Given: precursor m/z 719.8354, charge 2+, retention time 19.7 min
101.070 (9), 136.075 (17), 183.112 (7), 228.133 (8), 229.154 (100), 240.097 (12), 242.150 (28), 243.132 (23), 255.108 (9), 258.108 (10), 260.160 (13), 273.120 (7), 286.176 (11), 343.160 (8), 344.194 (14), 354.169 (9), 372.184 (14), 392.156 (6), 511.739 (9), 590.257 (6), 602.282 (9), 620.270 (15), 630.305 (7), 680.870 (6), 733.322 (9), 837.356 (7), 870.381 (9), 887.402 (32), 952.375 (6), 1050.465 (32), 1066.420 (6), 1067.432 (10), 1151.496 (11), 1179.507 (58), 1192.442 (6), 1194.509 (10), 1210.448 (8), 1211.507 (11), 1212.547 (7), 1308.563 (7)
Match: LNDMRQEYEQL
Est. probability: 99%
Elemental formula: C60H95N17O22S | Calculated monoisotopic mass: 1437.6558 Da | Matched intensity: 48% | Cleavages seen: 6 of 10 | Protein match: Keratin, type I cytoskeletal 9 (KRT9, P35527) | Taxon: Homo sapiens | Order not shown by the fragments: L1-N2, M4-R5, Q6-E7, Q10-L11
Matched peaks: immonium Q 101.070 | immonium Y 136.075 | b2 228.133 | internal QE-H2O 240.097 | y2-H2O 242.150 | y2-NH3 243.132 | internal QE 258.108 | y2 260.160 | b3 343.160 | b9^2+ 590.257 | b5 630.305 | b7-NH3 870.381 | b7 887.402 | b8 1050.465 | b9 1179.507 | y9-NH3 1194.509

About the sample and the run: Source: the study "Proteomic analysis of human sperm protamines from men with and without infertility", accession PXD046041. The sample was obtained from Homo sapiens. Recorded for this sample: material: sperm; extract: acid-extracted protamines, gel bands of protamine 1 and 2. The enzyme used for digestion was chymotrypsin. Acquired on Orbitrap Fusion Lumos.